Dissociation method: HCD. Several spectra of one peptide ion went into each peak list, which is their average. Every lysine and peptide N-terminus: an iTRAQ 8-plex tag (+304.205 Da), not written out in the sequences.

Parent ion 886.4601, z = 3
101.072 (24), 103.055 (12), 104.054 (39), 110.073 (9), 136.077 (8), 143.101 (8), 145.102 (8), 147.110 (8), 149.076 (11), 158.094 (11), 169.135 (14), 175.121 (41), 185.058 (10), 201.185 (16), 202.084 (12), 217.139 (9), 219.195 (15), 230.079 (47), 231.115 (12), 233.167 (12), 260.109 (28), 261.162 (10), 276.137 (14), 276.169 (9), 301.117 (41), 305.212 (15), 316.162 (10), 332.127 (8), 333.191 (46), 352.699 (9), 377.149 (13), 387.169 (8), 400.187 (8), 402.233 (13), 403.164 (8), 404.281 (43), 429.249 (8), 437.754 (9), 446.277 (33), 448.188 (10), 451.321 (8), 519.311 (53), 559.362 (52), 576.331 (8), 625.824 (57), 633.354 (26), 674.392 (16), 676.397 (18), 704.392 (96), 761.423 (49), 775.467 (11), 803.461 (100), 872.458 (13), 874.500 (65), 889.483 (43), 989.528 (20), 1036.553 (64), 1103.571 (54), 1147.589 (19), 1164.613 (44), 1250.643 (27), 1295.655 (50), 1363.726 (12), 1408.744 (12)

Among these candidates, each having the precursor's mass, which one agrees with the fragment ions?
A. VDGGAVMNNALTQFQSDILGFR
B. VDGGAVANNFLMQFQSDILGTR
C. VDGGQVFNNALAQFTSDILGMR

VDGGAVANNFLMQFQSDILGTR, listed as B. Matched b and y fragment ions: 7 for A, 19 for B and 8 for C.

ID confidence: 99%
Annotated peaks: imm(Q) = 101.072, imm(M) = 104.054, y1-NH3 = 158.094, y1 = 175.121, int(DGG) = 230.079, int(FL-CO) = 233.167, int(MQ) = 260.109, int(FL) = 261.162, int(QF) = 276.137, y2 = 276.169, int(DGGA) = 301.117, tag ion = 305.212, y3-NH3 = 316.162, y3 = 333.191, b1 = 404.281, y4-NH3 = 429.249, y4 = 446.277, b2 = 519.311, y5 = 559.362, b3 = 576.331, b4 = 633.354, y6 = 674.392, a5 = 676.397, b5 = 704.392, y7 = 761.423, a6 = 775.467, b6 = 803.461, y8-NH3 = 872.458, b7 = 874.500, y8 = 889.483, y9 = 1036.553, y10-NH3 = 1147.589, y10 = 1164.613, y11 = 1295.655, y12 = 1408.744